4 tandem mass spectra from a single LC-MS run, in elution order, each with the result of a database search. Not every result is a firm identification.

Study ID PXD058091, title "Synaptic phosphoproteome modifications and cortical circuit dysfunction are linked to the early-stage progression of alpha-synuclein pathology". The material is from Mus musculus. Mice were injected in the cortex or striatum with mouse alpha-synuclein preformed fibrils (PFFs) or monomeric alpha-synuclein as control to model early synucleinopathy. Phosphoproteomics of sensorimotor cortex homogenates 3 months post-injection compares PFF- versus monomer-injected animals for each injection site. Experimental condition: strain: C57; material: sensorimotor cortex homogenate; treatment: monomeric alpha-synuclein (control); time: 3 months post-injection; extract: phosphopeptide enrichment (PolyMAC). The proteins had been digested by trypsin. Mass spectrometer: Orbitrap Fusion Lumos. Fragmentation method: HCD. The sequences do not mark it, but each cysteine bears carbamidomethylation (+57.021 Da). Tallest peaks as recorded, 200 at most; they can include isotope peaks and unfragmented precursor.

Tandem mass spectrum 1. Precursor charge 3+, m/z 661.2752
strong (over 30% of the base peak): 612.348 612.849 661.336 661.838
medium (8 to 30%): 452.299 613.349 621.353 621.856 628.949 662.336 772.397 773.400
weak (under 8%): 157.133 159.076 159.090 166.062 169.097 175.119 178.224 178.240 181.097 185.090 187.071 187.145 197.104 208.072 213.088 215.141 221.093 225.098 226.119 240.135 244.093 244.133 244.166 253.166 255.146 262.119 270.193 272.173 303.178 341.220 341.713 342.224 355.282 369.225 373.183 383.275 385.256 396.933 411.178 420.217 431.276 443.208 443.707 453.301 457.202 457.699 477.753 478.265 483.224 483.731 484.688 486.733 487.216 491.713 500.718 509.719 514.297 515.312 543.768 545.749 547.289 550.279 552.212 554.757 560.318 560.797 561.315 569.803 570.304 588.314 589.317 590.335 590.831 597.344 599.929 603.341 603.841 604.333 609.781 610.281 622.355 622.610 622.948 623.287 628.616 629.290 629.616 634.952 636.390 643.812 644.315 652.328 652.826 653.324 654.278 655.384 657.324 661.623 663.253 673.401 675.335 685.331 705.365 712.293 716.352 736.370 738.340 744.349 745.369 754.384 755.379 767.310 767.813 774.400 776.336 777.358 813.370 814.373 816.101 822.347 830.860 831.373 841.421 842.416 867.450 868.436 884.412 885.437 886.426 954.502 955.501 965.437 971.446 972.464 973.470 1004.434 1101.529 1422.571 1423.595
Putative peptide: [Gln->pyro-Glu]-QGGGDHQIHSAS[Phospho]DDEIPR (confidence 65%) / [Gln->pyro-Glu]-QGGGDHQIHS[Phospho]ASDDEIPR (confidence 25%)
Fragment matches, assuming the first: y1+ (175.12), y2+ (272.17), y3+ (385.26), y4+ (514.30), y6+ (744.35), b7+ (663.25), b8+ (776.34), b9++ (457.20), b10++ (500.72), y2-NH3+ (255.15), y7-H3PO4+ (813.37), y8-H3PO4+ (884.41), y9-H3PO4+ (971.45), y10-H3PO4++ (554.76), y12-H3PO4++ (675.34), b3-H2O+ (208.07), b10-H2O++ (491.71), parent-H3PO4+++ (628.62), b9++ isotope (457.70), parent-H3PO4+++ isotope (628.95), y7-H3PO4+ isotope (814.37)

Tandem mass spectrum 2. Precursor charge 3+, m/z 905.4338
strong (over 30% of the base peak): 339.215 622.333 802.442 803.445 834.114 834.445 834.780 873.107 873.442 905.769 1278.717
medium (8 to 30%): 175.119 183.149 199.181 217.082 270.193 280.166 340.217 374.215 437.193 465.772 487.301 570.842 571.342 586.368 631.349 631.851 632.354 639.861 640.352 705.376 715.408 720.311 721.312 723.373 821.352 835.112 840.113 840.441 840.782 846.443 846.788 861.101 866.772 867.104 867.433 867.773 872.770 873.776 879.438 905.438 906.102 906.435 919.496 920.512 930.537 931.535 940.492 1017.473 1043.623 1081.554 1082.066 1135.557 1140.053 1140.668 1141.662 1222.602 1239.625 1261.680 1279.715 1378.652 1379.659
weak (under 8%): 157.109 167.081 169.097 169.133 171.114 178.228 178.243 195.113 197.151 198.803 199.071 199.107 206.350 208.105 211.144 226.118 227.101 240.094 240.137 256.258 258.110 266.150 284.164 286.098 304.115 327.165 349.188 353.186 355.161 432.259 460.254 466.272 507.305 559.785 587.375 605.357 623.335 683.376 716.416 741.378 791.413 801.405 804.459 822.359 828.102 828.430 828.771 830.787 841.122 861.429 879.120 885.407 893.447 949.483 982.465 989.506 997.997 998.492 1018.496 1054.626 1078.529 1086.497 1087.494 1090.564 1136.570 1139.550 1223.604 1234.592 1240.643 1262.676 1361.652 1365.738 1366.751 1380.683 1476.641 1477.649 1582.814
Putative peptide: RIS[Phospho]PADTPVSESSS[Phospho]PLKSEVLAQR (confidence 85%) / RIS[Phospho]PADTPVSESS[Phospho]SPLKSEVLAQR (confidence 5%)
Fragment matches, assuming the first: y1+ (175.12), y3+ (374.22), y4+ (487.30), y5+ (586.37), y6+ (715.41), y7+ (802.44), y8+ (930.54), y8++ (465.77), y9+ (1043.62), y10+ (1140.67), y10++ (570.84), y13++ (741.38), y18++ (998.00), y21++ (1139.55), b2+ (270.19), b3+ (437.19), b6+ (720.31), b7+ (821.35), b9+ (1017.47), y1-H2O+ (157.11), y11-H3PO4++ (605.36), y21-H3PO4++ (1090.56), b3-H3PO4+ (339.22), b5-H3PO4+ (507.31), b6-H3PO4+ (622.33), b7-H3PO4+ (723.37), b9-H3PO4+ (919.50), b9-H3PO4++ (460.25), b10-H2O+ (1086.50), b12-H3PO4+ (1222.60), b14-H3PO4+ (1476.64), parent-H3PO4+++ (872.77), parent+++ (905.44), int. PA (169.10), int. TP-CO (171.11), int. PL-CO (183.15), int. DT-H2O (199.07), int. TP (199.11), int. PL (211.14), int. DT (217.08), int. SES (304.12), b3-H3PO4+ isotope (340.22), y8++ isotope (466.27), y10++ isotope (571.34), y5+ isotope (587.38), b6-H3PO4+ isotope (623.34), y6+ isotope (716.42), b6+ isotope (721.31), y7+ isotope (803.45), b7+ isotope (822.36), parent-H3PO4+++ isotope (873.11), parent-H3PO4+++ 2nd isotope (873.44), parent-H3PO4+++ 3rd isotope (873.78), parent+++ isotope (905.77), parent+++ 2nd isotope (906.10), parent+++ 3rd isotope (906.44), y8+ isotope (931.54), y18++ isotope (998.49), b10-H2O+ isotope (1087.49), y21++ isotope (1140.05), y10+ isotope (1141.66), b12-H3PO4+ isotope (1223.60), b14-H3PO4+ isotope (1477.65)

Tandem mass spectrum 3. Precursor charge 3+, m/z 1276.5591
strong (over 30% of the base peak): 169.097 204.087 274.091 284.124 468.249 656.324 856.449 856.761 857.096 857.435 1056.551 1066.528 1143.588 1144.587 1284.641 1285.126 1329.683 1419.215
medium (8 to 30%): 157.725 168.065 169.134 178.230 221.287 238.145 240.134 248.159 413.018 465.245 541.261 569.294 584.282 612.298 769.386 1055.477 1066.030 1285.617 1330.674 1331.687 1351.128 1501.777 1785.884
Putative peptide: SPVQEASS[Phospho]ATDTDTNSQEDPADTASVSSLSLSTGYTK (confidence 25%) / SPVQEASSATDTDTNS[Phospho]QEDPADTASVSSLSLSTGYTK (confidence 15%) / SPVQEASSAT[Phospho]DTDTNSQEDPADTASVSSLSLSTGYTK (confidence 15%) / SPVQEAS[Phospho]SATDTDTNSQEDPADTASVSSLSLSTGYTK (confidence 10%) / another sequence or form (confidence 35%)
Fragment matches, assuming the first: y2+ (248.16), y4+ (468.25), y5+ (569.29), y6+ (656.32), y8+ (856.45), y10+ (1056.55), y11+ (1143.59), y13+ (1329.68), y15+ (1501.78), b5+ (541.26), b6+ (612.30), b11-H3PO4+ (1055.48), int. PA (169.10), int. DPA (284.12), y11+ isotope (1144.59)

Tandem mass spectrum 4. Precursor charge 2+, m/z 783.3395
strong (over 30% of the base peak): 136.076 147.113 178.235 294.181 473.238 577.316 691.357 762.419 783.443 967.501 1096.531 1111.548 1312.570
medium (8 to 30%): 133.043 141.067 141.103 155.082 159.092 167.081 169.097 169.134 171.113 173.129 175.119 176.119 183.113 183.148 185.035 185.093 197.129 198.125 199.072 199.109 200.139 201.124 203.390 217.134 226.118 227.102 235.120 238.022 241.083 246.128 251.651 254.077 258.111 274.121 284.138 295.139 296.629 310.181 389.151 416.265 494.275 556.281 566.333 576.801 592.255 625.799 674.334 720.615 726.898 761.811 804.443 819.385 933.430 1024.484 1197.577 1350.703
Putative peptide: S[Phospho]NSTEYLNPWFK (confidence 90%) / SNS[Phospho]TEYLNPWFK (confidence 5%)
Fragment matches, assuming the first: y1+ (147.11), y2+ (294.18), y4+ (577.32), y5+ (691.36), y6+ (804.44), y7+ (967.50), y8+ (1096.53), y9+ (1197.58), y5-NH3+ (674.33), Y immonium (136.08), W immonium (159.09)